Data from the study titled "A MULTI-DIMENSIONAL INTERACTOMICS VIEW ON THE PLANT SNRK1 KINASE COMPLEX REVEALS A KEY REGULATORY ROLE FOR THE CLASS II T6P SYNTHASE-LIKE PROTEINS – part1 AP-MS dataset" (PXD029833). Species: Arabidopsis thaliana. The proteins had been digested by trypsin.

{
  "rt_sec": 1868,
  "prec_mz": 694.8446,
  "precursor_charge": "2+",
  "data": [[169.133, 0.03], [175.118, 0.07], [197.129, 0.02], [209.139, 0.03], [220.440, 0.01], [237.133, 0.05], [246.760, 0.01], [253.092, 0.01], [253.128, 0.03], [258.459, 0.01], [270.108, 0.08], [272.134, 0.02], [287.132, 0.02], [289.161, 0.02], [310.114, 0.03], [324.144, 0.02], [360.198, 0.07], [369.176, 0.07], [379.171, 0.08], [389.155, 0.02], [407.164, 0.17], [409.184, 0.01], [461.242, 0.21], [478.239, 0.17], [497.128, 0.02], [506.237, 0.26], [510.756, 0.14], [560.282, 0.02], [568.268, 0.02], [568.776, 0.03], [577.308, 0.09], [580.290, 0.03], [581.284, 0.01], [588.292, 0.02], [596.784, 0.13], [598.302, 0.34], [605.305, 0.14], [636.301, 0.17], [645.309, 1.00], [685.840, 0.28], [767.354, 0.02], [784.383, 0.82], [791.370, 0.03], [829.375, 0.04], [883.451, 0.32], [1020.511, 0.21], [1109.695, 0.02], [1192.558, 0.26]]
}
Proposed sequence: VPGDHVWHTANR (almost certain, 99%)
Elemental formula: C61H89N21O17
Precursor error: +0.1 ppm
Intensity explained: 94%
Precursor neutral mass: 1387.675 Da
Order taken from the database: none
Peak labels:
169.133 a2
175.118 y1
197.129 b2
209.139 int. HV-CO
237.133 int. HV
253.092 int. DH
270.108 int. PGD
272.134 y2-NH3
287.132 int. TAN
289.161 y2
310.114 int. GDH
324.144 int. WH
360.198 y3
369.176 b4
407.164 int. PGDH
409.184 int. GDHV
461.242 y4
478.239 a5
506.237 b5
510.756 y8++
568.268 y9++
577.308 a6
580.290 y5-H2O
581.284 y5-NH3
596.784 y10++
598.302 y5
605.305 b6
636.301 y11-H2O++
645.309 y11++
685.840 p-H2O++
767.354 y6-NH3
784.383 y6
883.451 y7
1020.511 y8
1192.558 y10